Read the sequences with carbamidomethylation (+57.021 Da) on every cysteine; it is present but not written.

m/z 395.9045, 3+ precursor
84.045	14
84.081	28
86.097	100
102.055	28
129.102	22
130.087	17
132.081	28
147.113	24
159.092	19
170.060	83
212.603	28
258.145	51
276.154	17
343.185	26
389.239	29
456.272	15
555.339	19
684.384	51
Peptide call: WRLVEILEK
Certainty: confident
Calculated monoisotopic mass: 1184.6917 Da
Bond coverage: 7 of 8
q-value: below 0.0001
Matched peaks:
84.045	14 = imm. E-H2O
84.081	28 = imm. K-NH3
86.097	100 = imm. L/I
102.055	28 = imm. E
129.102	22 = y1-H2O
130.087	17 = y1-NH3
132.081	28 = unknown
147.113	24 = y1
159.092	19 = imm. W
170.060	83 = unknown
212.603	28 = unknown
258.145	51 = y2-H2O
276.154	17 = y2
343.185	26 = b2
389.239	29 = y3
456.272	15 = b3
555.339	19 = b4
684.384	51 = b5

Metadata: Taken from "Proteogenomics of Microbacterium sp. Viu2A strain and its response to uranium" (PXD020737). Derived from Microbacterium sp. Conditions of this sample: strain: Viu2A. Digestion of the proteins employed trypsin. The spectra were recorded on Q Exactive HF.